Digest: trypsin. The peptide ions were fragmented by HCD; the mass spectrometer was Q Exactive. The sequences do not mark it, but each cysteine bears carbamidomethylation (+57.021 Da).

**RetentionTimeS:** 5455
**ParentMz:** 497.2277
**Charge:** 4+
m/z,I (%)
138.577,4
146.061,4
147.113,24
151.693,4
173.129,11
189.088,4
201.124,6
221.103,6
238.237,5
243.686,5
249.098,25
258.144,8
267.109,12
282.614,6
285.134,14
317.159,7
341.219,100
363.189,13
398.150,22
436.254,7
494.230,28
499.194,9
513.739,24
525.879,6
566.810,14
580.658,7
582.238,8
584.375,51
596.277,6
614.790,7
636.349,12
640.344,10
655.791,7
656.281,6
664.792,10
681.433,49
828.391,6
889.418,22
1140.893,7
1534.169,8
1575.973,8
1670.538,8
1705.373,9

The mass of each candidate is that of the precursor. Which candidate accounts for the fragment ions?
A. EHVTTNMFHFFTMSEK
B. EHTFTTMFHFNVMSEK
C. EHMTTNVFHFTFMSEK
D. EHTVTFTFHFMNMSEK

Option C. Totals of matched b and y ions: 6 for A, 4 for B, 8 for C and 4 for D.

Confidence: secure, 99%
Fragment ions: {"y1": 147.11, "b2-H2O": 249.10, "y2-H2O": 258.14, "b2": 267.11, "y3": 363.19, "b3": 398.15, "y4": 494.23, "b4": 499.19, "y8++": 513.74, "b5-H2O": 582.24, "b11-NH3++": 664.79, "y7": 889.42}